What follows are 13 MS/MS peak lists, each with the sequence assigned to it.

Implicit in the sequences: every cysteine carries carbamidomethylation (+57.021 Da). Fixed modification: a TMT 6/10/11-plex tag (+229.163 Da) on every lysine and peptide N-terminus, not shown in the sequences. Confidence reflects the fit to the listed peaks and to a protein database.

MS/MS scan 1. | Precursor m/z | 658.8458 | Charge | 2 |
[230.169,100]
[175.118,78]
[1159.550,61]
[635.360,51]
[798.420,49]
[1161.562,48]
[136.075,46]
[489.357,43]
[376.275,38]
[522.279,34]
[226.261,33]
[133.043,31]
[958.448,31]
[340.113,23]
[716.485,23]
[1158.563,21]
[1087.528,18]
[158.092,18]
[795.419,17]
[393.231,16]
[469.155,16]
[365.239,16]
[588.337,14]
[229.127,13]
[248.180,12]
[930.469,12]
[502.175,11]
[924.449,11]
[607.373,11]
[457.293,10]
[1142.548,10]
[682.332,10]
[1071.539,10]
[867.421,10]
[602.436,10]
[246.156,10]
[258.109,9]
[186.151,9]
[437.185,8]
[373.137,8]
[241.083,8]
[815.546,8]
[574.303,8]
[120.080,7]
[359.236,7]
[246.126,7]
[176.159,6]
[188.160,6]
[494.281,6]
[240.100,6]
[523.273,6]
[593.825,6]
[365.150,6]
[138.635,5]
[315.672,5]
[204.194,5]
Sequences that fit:
  YELYCLAR (0.99)
Chemical formula: C57[13C]4H94N13[15N]O16S
Protein match: Protein KTI12 homolog (KTI12, Q96EK9)
Residues: 89-96
Fragment matches:
mz,ion
133.04,C(cam) immonium
136.08,Y immonium
158.09,y1-NH3
175.12,y1
229.13,y2-NH3
230.17,cleaved tag
246.16,y2
359.24,y3
365.24,a1
393.23,b1
437.19,internal-LYC
494.28,a2
522.28,b2
607.37,a3
635.36,b3
682.33,y5
795.42,y6
798.42,b4
924.45,y7
958.45,b5
1071.54,b6

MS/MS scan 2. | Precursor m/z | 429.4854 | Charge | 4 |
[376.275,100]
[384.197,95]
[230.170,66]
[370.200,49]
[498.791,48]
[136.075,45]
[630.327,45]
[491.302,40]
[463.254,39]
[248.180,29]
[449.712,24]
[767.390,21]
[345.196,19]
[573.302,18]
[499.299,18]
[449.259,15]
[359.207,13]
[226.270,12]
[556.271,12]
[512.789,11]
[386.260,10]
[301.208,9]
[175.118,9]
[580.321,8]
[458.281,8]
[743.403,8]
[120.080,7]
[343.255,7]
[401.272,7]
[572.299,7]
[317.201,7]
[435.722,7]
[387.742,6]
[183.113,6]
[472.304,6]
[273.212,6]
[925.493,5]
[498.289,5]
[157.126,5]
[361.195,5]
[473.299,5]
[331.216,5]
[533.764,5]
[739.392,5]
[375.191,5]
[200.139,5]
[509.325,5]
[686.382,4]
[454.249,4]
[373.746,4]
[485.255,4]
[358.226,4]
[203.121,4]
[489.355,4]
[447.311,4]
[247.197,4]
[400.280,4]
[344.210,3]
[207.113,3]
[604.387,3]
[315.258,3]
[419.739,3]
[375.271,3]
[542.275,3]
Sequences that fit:
  DIDGHMVNLDK (0.99)
Chemical formula: C68[13C]8H125N17[15N]2O23S
Protein match: Phospholipid hydroperoxide glutathione peroxidase GPX4 (GPX4, P36969)
Residues: 48-58
Fragment matches:
mz,ion
230.17,cleaved tag
317.20,a1
345.20,b1
375.19,b5-H2O^2+
376.28,y1
384.20,b5^2+
449.71,b6^2+
458.28,b2
491.30,y2
556.27,b8^2+
573.30,b3
604.39,y3
630.33,b4
739.39,a5
767.39,b5

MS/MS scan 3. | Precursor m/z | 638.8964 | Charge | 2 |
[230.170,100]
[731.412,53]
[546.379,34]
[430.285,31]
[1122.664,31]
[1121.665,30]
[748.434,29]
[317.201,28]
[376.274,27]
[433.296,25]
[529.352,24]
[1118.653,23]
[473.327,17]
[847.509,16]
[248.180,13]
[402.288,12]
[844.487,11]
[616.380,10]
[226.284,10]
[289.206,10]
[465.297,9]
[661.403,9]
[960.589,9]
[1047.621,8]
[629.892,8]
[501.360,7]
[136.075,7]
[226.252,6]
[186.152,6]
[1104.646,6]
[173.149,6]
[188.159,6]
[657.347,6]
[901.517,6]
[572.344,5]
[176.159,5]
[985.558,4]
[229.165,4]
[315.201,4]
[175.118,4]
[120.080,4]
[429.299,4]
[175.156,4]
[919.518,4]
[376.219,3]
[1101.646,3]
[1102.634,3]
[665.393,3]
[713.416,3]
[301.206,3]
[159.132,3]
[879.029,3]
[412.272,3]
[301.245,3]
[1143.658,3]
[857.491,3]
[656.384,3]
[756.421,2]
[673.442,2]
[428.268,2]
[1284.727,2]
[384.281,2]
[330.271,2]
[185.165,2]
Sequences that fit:
  SLVSDIGK (0.99)
Chemical formula: C51[13C]8H103N11[15N]2O17
Protein match: Pseudouridylate synthase TRUB1 (TRUB1, Q8WWH5)
Residues: 257-264
Fragment matches:
mz,ion
230.17,cleaved tag
289.21,a1
317.20,b1
376.27,y1
402.29,a2
412.27,b2-H2O
430.29,b2
433.30,y2
501.36,a3
529.35,b3
546.38,y3
616.38,b4
629.89,precursor-H2O^2+
661.40,y4
731.41,b5
748.43,y5
844.49,b6
847.51,y6
901.52,b7
960.59,y7

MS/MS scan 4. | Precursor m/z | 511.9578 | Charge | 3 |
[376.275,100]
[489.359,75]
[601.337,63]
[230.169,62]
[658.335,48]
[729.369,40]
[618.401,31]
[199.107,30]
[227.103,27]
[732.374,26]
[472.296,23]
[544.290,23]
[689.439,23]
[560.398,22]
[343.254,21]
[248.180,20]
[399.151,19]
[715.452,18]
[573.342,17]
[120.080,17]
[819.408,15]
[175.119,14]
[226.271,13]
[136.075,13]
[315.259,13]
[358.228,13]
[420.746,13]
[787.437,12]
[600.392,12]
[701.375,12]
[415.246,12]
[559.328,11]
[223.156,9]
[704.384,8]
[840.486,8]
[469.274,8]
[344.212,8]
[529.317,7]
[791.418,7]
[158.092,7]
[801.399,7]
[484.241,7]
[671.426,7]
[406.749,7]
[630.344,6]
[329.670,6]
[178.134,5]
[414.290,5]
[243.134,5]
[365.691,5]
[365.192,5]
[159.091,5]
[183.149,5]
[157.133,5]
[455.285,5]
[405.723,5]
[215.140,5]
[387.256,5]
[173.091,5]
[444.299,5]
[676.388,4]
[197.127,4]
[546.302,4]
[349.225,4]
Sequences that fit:
  IEEMSPELK (0.99)
Chemical formula: C62[13C]8H118N12[15N]2O21S
Protein match: Ubiquitin carboxyl-terminal hydrolase 34 (USP34, Q70CQ2)
Residues: 1990-1998
Fragment matches:
mz,ion
199.11,internal-PE-CO
215.14,internal-EL-CO
227.10,internal-PE
230.17,cleaved tag
243.13,internal-EL
315.26,a1
343.25,b1
349.23,y4-H2O^2+
358.23,y4^2+
376.28,y1
444.30,a2
472.30,b2
489.36,y2
573.34,a3
600.39,y3-H2O
601.34,b3
618.40,y3
704.38,a4
715.45,y4
732.37,b4
791.42,a5
801.40,b5-H2O
819.41,b5

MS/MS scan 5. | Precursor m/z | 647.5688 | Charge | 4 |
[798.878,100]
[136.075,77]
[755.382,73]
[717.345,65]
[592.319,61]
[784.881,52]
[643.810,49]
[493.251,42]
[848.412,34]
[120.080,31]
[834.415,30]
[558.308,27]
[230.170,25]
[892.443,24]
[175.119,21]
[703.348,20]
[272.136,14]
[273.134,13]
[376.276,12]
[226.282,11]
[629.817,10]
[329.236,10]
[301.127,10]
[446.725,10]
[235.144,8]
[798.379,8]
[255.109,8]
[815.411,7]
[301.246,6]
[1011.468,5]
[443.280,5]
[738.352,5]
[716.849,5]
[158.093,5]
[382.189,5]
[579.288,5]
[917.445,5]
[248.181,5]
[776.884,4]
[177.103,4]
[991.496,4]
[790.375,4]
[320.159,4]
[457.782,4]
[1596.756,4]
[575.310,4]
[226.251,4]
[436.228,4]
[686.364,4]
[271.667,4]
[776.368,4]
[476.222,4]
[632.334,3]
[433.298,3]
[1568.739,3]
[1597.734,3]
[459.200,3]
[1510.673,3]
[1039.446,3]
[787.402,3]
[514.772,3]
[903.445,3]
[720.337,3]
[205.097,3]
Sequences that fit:
  VNDQEGREEFYVHYVGFNR (0.99)
Chemical formula: C113[13C]4H168N31[15N]O35
Protein match: Histone acetyltransferase KAT8 (KAT8, Q9H7Z6)
Residues: 80-98
Fragment matches:
mz,ion
120.08,F immonium
136.08,Y immonium
158.09,y1-NH3
175.12,y1
177.10,internal-GF-CO
205.10,internal-GF
230.17,cleaved tag
272.14,y2-NH3
273.13,internal-HY-CO
301.13,internal-HY
301.25,a1
320.16,internal-YVG
329.24,b1
436.23,y3
443.28,b2
446.73,y7^2+
476.22,y4-NH3
493.25,y4
514.77,b7^2+
558.31,b3
579.29,b8^2+
592.32,y5
643.81,b9^2+
686.36,b4
717.35,b10^2+
738.35,y6-NH3
755.38,y6
798.38,b5-NH3
798.88,b11^2+
815.41,b5
848.41,b12^2+
892.44,y7
991.50,y8
1596.76,b11

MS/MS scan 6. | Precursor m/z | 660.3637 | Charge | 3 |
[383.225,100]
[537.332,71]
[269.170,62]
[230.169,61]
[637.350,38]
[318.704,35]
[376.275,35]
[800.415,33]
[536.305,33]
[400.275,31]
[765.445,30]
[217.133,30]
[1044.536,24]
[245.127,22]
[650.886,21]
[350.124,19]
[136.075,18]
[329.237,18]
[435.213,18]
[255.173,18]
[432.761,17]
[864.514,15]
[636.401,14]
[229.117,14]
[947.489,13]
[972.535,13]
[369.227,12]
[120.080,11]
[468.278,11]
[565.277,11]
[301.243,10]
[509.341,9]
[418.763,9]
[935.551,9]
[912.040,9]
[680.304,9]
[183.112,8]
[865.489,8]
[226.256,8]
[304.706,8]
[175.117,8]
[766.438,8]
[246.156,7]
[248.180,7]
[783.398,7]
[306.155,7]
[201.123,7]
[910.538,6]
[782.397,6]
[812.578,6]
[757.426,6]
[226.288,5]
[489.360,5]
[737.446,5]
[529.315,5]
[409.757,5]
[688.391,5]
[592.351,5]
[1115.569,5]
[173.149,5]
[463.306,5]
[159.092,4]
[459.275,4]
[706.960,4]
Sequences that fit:
  VAHVEVAPFYTCK (0.99)
Chemical formula: C86[13C]8H145N19[15N]2O23S
Protein match: Solute carrier family 53 member 1 (XPR1, Q9UBH6)
Residues: 177-189
Fragment matches:
mz,ion
120.08,F immonium
136.08,Y immonium
201.12,internal-VE-CO
217.13,internal-PF-CO
229.12,internal-VE
230.17,cleaved tag
245.13,internal-PF
269.17,b3^2+
301.24,a1
318.70,b4^2+
329.24,b1
376.28,y1
383.23,b5^2+
400.28,b2
432.76,b6^2+
459.28,b7-H2O^2+
468.28,b7^2+
509.34,a3
536.31,y2
537.33,b3
636.40,b4
637.35,y3
737.45,a5
765.45,b5
800.42,y4
864.51,b6
935.55,b7
947.49,y5
1044.54,y6
1115.57,y7

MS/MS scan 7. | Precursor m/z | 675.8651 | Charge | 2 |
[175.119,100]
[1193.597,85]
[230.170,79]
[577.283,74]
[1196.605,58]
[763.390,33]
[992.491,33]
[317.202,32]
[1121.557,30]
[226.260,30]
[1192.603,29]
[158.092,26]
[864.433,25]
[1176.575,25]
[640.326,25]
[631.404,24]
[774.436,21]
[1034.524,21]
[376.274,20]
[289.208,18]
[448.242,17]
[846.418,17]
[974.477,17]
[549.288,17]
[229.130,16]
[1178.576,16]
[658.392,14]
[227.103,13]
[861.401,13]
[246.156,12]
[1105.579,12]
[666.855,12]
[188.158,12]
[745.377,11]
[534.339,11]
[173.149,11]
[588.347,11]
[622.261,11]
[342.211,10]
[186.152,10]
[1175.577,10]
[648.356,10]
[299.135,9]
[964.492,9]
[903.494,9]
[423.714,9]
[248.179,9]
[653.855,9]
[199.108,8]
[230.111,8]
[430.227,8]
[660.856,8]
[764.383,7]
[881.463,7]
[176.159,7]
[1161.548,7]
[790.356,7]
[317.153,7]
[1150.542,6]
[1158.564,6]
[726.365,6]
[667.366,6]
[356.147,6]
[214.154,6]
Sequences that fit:
  SMEVSTQLAR (0.99)
Chemical formula: C53[13C]4H100N15[15N]O19S
Protein match: Structural maintenance of chromosomes protein 3 (SMC3, Q9UQE7)
Residues: 635-644
Fragment matches:
mz,ion
158.09,y1-NH3
175.12,y1
229.13,y2-NH3
230.11,internal-TQ
230.17,cleaved tag
246.16,y2
289.21,a1
317.20,b1
342.21,y3-NH3
430.23,b2-H2O
448.24,b2
549.29,a3
577.28,b3
588.35,y5
666.86,precursor-H2O^2+
745.38,b5-H2O
763.39,b5
774.44,y7
846.42,b6-H2O
864.43,b6
903.49,y8
964.49,a7
974.48,b7-H2O
992.49,b7
1034.52,y9
1105.58,b8

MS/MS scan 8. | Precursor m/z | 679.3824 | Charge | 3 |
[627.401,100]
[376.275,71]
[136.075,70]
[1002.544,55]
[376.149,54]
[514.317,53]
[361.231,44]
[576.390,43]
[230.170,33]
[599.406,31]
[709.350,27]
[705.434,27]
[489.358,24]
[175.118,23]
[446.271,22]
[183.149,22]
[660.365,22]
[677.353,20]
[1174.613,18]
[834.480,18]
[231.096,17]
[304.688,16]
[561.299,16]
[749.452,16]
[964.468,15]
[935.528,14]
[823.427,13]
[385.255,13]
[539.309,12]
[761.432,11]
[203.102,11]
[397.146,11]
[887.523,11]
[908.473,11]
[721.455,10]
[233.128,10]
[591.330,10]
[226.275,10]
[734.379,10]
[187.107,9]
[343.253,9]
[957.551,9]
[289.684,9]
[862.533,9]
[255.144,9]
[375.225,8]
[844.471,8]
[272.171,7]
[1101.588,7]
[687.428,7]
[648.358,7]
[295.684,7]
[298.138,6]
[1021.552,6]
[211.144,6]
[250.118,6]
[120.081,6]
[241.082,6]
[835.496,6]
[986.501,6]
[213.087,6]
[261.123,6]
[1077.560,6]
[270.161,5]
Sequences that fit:
  LASM(+15.99)SPIGTDLETVK (0.90)
Chemical formula: C83[13C]8H156N18[15N]2O29S
Protein match: Dystonin (DST, Q03001)
Residues: 6290-6304
Fragment matches:
mz,ion
230.17,cleaved tag
343.25,b1
376.28,y1
576.39,y3
648.36,b4
687.43,y4-H2O
705.43,y4
1002.54,b8

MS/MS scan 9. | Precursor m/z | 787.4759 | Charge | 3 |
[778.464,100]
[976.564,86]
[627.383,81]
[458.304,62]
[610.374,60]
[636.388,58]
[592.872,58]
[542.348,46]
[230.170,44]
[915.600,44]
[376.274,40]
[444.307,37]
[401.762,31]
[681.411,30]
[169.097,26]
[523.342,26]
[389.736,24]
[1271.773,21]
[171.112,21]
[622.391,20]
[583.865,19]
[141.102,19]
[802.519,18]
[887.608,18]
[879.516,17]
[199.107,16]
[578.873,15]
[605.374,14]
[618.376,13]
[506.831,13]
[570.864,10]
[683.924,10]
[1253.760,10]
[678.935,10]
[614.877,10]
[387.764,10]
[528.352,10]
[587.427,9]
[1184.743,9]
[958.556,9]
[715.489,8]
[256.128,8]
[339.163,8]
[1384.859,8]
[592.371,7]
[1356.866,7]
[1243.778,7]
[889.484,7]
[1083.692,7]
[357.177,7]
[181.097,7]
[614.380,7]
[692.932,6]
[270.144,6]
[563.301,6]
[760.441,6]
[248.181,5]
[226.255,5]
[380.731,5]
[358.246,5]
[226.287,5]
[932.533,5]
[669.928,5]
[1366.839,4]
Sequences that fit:
  KQSLPATSIPTPASFK (0.99)
Chemical formula: C100[13C]12H185N22[15N]3O29
Protein match: E3 SUMO-protein ligase RanBP2 (RANBP2, P49792)
Residues: 1507-1522
Fragment matches:
mz,ion
141.10,internal-PA-CO
169.10,internal-PA
171.11,internal-PT-CO
181.10,internal-PT-H2O
199.11,internal-PT
230.17,cleaved tag
256.13,internal-PAS
270.14,internal-PAT
357.18,internal-PATS
358.25,b2^2+
376.27,y1
380.73,y5-H2O^2+
389.74,y5^2+
401.76,b3^2+
458.30,b4^2+
506.83,b5^2+
523.34,y2
542.35,b6^2+
583.87,b7-H2O^2+
587.43,b1
592.87,b7^2+
610.37,y3
627.38,b8-H2O^2+
636.39,b8^2+
681.41,y4
683.92,b9-H2O^2+
692.93,b9^2+
715.49,b2
778.46,y5
802.52,b3
879.52,y6
887.61,a4
915.60,b4
958.56,y7-H2O
976.56,y7
1083.69,b6
1184.74,b7
1243.78,a8
1253.76,b8-H2O
1271.77,b8
1356.87,a9
1366.84,b9-H2O
1384.86,b9

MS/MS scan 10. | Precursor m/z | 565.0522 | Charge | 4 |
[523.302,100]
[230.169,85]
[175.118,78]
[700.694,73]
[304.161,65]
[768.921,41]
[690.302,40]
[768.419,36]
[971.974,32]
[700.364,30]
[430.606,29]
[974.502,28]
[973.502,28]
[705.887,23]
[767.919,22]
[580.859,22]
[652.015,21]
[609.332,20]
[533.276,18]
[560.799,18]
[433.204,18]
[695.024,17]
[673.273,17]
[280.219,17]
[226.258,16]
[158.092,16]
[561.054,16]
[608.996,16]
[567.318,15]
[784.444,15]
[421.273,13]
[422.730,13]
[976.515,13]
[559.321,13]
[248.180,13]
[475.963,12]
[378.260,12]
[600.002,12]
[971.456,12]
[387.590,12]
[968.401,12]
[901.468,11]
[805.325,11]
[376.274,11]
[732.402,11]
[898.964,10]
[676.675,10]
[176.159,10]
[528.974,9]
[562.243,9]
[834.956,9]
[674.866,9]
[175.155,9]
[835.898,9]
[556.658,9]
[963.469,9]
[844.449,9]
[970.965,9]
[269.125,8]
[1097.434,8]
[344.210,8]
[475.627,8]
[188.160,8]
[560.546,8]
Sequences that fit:
  KSKEEYDQEEER (0.99)
Chemical formula: C88[13C]12H160N21[15N]3O34
Protein match: Cilia- and flagella-associated protein 36 (CFAP36, Q96G28)
Residues: 163-174
Fragment matches:
mz,ion
158.09,y1-NH3
175.12,y1
230.17,cleaved tag
304.16,y2
387.59,b4^3+
430.61,b5^3+
433.20,y3
523.30,b7^3+
560.55,precursor-H2O^4+
560.80,precursor-NH3^4+
561.05,precursor-NH3^4+ M+1
562.24,y4
609.00,b9^3+
609.33,b9^3+ M+1
652.02,b10^3+
673.27,y5-NH3
690.30,y5
695.02,b11^3+
784.44,b7^2+
805.33,y6
835.90,y11^2+
968.40,y7
1097.43,y8

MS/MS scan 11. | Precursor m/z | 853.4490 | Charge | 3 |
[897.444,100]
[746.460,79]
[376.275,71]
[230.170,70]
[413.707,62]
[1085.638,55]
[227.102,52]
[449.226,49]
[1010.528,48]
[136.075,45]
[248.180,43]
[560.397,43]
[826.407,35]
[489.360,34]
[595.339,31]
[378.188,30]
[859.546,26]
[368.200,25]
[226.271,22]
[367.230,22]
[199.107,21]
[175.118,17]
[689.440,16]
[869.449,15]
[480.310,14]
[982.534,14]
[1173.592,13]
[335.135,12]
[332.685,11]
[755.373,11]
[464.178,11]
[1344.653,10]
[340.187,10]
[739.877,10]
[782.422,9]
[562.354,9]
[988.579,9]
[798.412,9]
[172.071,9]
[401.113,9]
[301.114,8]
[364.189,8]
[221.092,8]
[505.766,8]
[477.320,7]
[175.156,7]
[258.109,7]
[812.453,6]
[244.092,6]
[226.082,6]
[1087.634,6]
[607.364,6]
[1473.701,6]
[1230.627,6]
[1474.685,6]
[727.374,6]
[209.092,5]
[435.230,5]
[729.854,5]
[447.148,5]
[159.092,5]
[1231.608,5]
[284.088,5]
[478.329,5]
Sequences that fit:
  HIDCAAIYGNEPEIGEALK (0.99)
Chemical formula: C107[13C]8H182N26[15N]2O35S
Protein match: Aldo-keto reductase family 1 member A1 (AKR1A1, P14550)
Residues: 43-61
Fragment matches:
mz,ion
136.08,Y immonium
172.07,internal-GN
199.11,internal-EP-CO
209.09,internal-EP-H2O
221.09,internal-YG
226.08,internal-NE-H2O
227.10,internal-EP
230.17,cleaved tag
244.09,internal-NE
258.11,internal-GEA
301.11,internal-GNE
335.14,internal-YGN
340.19,internal-PEI
367.23,b1
376.28,y1
378.19,b4^2+
413.71,b5^2+
449.23,b6^2+
464.18,internal-YGNE
480.31,b2
489.36,y2
505.77,b7^2+
560.40,y3
595.34,b3
689.44,y4
727.37,a4
746.46,y5
755.37,b4
798.41,a5
826.41,b5
859.55,y6
869.45,a6
897.44,b6
982.53,a7
988.58,y7
1010.53,b7
1085.64,y8
1173.59,b8
1344.65,b10
1473.70,b11

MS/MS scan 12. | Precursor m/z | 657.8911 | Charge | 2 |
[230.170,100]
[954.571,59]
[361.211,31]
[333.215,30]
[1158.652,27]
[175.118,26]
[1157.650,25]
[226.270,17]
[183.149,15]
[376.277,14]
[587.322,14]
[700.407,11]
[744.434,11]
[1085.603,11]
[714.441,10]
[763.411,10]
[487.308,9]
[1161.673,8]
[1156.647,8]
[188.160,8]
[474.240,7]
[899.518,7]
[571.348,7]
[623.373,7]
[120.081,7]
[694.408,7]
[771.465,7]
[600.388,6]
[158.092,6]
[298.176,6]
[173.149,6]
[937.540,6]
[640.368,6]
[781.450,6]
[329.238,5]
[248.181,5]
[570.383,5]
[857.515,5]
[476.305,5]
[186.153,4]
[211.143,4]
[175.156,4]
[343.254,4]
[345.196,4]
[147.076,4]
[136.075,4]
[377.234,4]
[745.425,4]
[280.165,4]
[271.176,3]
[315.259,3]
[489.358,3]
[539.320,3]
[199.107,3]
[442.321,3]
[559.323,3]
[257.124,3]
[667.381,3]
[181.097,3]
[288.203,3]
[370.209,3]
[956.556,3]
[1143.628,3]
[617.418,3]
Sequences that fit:
  MPISLQQIR (0.99)
Chemical formula: C55[13C]4H104N15[15N]O15S
Protein match: Protein polybromo-1 (PBRM1, Q86U86)
Residues: 426-434
Fragment matches:
mz,ion
158.09,y1-NH3
175.12,y1
230.17,cleaved tag
271.18,y2-NH3
280.17,internal-PIS-H2O
288.20,y2
298.18,internal-PIS
333.22,a1
361.21,b1
370.21,internal-LQQ
539.32,internal-PISLQ
571.35,b3
640.37,b4-H2O
744.43,y6
771.47,b5
857.52,y7
899.52,b6
937.54,y8-NH3
954.57,y8

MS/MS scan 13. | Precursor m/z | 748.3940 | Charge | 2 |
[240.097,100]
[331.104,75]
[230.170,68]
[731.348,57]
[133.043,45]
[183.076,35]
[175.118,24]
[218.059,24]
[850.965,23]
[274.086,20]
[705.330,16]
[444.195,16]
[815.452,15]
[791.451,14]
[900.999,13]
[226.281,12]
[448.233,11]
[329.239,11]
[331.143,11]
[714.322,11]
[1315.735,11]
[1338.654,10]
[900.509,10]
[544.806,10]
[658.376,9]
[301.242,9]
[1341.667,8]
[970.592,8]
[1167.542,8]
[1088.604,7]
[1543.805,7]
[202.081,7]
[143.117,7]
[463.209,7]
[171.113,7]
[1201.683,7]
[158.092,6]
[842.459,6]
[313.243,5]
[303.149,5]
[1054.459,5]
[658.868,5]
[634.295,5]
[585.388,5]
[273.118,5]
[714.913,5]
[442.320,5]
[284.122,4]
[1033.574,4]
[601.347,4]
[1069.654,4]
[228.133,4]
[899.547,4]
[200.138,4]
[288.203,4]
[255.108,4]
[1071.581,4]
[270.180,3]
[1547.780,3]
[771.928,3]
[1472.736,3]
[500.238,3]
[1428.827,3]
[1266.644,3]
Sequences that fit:
  VLSFDIECAGR (0.90)
Chemical formula: C62[13C]4H107N16[15N]O20S
Protein match: DNA polymerase delta catalytic subunit (POLD1, P28340)
Residues: 312-322
Fragment matches:
mz,ion
133.04,C(cam) immonium
158.09,y1-NH3
175.12,y1
230.17,cleaved tag
301.24,a1
329.24,b1
442.32,b2
463.21,y4
705.33,y6
791.45,b5
1033.57,b7
1054.46,y9
1167.54,y10

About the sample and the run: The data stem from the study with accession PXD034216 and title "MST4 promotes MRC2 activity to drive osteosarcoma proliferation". Source species: Homo sapiens. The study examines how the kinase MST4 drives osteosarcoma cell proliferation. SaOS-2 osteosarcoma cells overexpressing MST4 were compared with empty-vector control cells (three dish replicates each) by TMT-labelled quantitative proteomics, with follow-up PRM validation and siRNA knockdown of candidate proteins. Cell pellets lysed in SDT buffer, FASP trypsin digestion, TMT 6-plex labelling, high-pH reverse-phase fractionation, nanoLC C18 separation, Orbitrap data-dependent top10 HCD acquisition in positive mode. The sample: strain: SaOS-2; material: osteosarcoma cells; tmt mix: MST4 overexpression and empty vector control, three replicates each. The peptides result from digestion with trypsin. Mass spectrometer: Orbitrap Fusion. Fragmentation method: HCD.